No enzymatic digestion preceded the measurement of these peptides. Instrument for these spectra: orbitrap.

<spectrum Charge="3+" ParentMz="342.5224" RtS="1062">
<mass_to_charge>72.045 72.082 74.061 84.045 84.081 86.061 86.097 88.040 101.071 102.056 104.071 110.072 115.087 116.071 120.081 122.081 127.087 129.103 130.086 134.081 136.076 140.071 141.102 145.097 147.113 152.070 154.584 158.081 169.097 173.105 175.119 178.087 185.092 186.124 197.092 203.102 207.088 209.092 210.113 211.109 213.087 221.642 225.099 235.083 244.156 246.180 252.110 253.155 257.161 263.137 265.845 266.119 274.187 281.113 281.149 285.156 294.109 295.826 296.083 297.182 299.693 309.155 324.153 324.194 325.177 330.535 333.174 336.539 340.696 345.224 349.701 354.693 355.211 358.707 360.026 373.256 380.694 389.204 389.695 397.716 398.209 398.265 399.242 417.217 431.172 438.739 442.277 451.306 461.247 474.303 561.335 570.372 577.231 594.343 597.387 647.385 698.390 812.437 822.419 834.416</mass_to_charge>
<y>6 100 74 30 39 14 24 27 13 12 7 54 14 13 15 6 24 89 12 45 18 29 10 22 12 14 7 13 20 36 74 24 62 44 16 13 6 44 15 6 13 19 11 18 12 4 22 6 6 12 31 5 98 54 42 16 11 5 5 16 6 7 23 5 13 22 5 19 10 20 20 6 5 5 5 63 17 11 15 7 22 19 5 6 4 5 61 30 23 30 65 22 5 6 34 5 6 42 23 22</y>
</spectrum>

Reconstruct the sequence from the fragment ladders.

Converting the precursor at m/z 342.5224 (3+) to neutral mass gives 1024.545 Da.

y ladder, read from the C-terminal end, beginning with water plus a proton (19.018):
y1 175.119: +156.101 = R
y2 274.187: +99.068 = V
y3 373.256: +99.069 = V
y4 474.303: +101.047 = T
y5 561.335: +87.032 = S
y6 698.390: +137.055 = H
y7 812.437: +114.047 = N
Remaining mass between the last y ion and MH+: 213.12 = a gap (could be G + R, or N + V, in either order)

So far the sequence reads [gap 213.12]NHSTVVR, with masses in place of the unread parts.

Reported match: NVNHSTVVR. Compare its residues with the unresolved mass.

213.12 = NV (calculated 213.111)
Total: 1024.541 Da calculated, 1024.545 Da from the precursor.

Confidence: 99%
Assignments: 175.12 (y1 +R), 274.19 (y2 +V), 373.26 (y3 +V), 474.30 (y4 +T), 561.34 (y5 +S), 698.39 (y6 +H), 349.70 (y6^2), 812.44 (y7 +N), 257.16 (y2-17), 340.70 (y6-18^2), 397.72 (y7-18^2), 398.21 (y7-17^2), 197.09 (b2-17), 834.42 (b8-17), 417.22 (b8-18^2), 186.12 (a2), 72.08 (imm V), 74.06 (imm T), 110.07 (imm H)